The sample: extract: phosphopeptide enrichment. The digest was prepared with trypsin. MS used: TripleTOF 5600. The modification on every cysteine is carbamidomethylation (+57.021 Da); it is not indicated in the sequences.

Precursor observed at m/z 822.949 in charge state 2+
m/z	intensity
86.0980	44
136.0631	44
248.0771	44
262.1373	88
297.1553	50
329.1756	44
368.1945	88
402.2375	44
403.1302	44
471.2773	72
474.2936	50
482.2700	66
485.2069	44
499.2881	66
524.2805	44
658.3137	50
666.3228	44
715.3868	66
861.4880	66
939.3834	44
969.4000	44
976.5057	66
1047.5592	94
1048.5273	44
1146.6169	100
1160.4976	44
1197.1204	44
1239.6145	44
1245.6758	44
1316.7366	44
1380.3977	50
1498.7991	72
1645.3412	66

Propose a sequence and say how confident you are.
GALSAVVADSRGVTVDK, 99%

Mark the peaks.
[(86.10, "immonium L/I"), (262.14, "y2"), (329.18, "b4"), (499.29, "b6"), (524.28, "y10(2+)"), (861.49, "y8"), (976.51, "y9"), (1047.56, "y10"), (1146.62, "y11"), (1245.68, "y12"), (1316.74, "y13"), (1498.80, "b16")]

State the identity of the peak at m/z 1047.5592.
m/z 1047.5592 is assigned as y10, that is, the last 10 residues (ADSRGVTVDK), charge 1+.

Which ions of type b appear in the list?
b4, b6 and b16.